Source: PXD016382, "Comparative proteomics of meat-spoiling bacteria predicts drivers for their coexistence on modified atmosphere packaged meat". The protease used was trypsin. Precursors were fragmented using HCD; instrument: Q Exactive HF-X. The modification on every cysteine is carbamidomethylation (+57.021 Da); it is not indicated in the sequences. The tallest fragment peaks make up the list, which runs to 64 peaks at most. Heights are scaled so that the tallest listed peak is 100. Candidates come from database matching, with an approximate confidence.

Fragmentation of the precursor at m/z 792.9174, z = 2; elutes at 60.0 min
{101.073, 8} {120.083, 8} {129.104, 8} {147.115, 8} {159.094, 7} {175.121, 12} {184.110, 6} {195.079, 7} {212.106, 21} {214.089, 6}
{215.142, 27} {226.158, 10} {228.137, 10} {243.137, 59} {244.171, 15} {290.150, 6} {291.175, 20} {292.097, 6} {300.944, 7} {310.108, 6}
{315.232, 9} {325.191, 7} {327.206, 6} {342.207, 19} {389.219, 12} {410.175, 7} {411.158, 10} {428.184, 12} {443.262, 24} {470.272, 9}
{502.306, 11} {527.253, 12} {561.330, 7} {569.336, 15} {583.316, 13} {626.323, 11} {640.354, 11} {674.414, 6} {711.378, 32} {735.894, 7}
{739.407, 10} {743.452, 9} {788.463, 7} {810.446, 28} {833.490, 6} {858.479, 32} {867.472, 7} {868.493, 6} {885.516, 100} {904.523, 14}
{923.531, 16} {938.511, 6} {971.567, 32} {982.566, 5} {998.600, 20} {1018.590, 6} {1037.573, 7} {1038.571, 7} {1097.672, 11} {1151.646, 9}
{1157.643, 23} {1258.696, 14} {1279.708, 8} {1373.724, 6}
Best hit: NPDTWIDQIIVDR (firm)
Elemental formula: C70H109N19O23 | Theoretical neutral mass: 1583.7944 Da | Share of listed intensity explained: 28% | Protein match: Cell shape-determining protein MreC (mreC, A0AAW9K013) | Location: 127-139 | Taxon: Carnobacterium maltaromaticum | Order taken from the database: Q8-I9
Matched peaks: 858.479 y7, 971.567 y8, 1157.643 y9, 212.106 b2, 1258.696 y10, 389.219 y3, 428.184 b4, 175.121 y1, 502.306 y4, 411.158 b4-NH3, 743.452 y6, 101.073 imm(Q), 410.175 b4-H2O, 735.894 y12²⁺, 159.094 imm(W), 195.079 b2-NH3, 290.150 y2, 1373.724 y11, 310.108 b3-NH3, 184.110 a2
Another precursor seems to contribute: LEVAGVPKDELQVLPNLSDVIK [z=3] - 147.115 y1, 243.137 b2, 342.207 b3, 561.330 y5, 569.336 b6, 674.414 y6, 788.463 y7, 885.516 y8, 998.600 y9, 1097.672 y10, 1151.646 b11, 1279.708 b12